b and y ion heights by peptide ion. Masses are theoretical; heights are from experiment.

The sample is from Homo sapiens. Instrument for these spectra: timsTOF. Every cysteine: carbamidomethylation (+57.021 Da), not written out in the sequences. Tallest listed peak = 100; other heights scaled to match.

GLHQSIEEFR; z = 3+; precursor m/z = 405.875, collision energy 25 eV
436.230 = 100 "b(4)"
580.273 = 97 "y(4)"
383.198 = 51 "b(7)++"
322.187 = 45 "y(2)"
523.257 = 41 "y(8)++"
636.346 = 38 "b(6)"
523.262 = 34 "b(5)"
308.172 = 30 "b(3)"
451.230 = 30 "y(3)"

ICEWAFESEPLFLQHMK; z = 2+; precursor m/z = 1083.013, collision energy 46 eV
543.271 = 100 "y(4)"
278.153 = 77 "y(2)"
415.212 = 69 "y(3)"
803.423 = 59 "y(6)"
1142.603 = 53 "y(9)"
1229.635 = 48 "y(10)"
589.244 = 41 "b(4)"
807.349 = 39 "b(6)"
1013.560 = 35 "y(8)"
1358.677 = 33 "y(11)"
936.392 = 32 "b(7)"
656.355 = 31 "y(5)"
403.165 = 29 "b(3)"
1152.467 = 28 "b(9)"

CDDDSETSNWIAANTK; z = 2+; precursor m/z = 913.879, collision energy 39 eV
362.203 = 100 "y(3)"
1004.516 = 73 "y(9)"
506.119 = 66 "b(4)"
391.092 = 61 "b(3)"
248.160 = 58 "y(2)"
823.241 = 57 "b(7)"
504.278 = 51 "y(5)"
722.193 = 51 "b(6)"
433.241 = 49 "y(4)"
1551.692 = 49 "y(14)"
617.362 = 47 "y(6)"
1105.564 = 45 "y(10)"
1210.395 = 43 "b(10)"
910.273 = 35 "b(8)"
803.441 = 34 "y(7)"
1321.638 = 33 "y(12)"
593.151 = 33 "b(5)"
1394.516 = 29 "b(12)"
917.484 = 28 "y(8)"
1666.719 = 20 "y(15)"
1234.606 = 17 "y(11)"
1323.479 = 17 "b(11)"

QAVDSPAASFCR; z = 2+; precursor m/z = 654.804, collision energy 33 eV
808.377 = 100 "y(7)"
740.357 = 54 "b(8)"
598.283 = 50 "b(6)"
299.171 = 36 "b(3)"
895.409 = 34 "y(8)"
640.287 = 34 "y(5)"
482.218 = 33 "y(3)"
501.230 = 31 "b(5)"
711.324 = 29 "y(6)"
414.198 = 29 "b(4)"
1010.436 = 28 "y(9)"
1180.542 = 27 "y(11)"
335.150 = 25 "y(2)"
827.389 = 25 "b(9)"
569.250 = 18 "y(4)"
1109.504 = 18 "y(10)"

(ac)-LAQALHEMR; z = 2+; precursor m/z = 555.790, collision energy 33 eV
572.261 = 100 "y(4)"
756.382 = 68 "y(6)"
435.202 = 65 "y(3)"
306.159 = 56 "y(2)"
955.478 = 52 "y(8)"
685.345 = 46 "y(5)"
884.441 = 41 "y(7)"
805.420 = 29 "b(7)"
539.319 = 27 "b(5)"
676.378 = 24 "b(6)"
426.235 = 22 "b(4)"
355.198 = 16 "b(3)"

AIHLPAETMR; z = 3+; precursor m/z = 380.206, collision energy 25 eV
322.187 = 100 "b(3)"
306.159 = 47 "y(2)"
435.271 = 43 "b(4)"
407.207 = 32 "y(3)"
532.324 = 32 "b(5)"
536.250 = 26 "y(4)"
607.287 = 14 "y(5)"
817.424 = 14 "y(7)"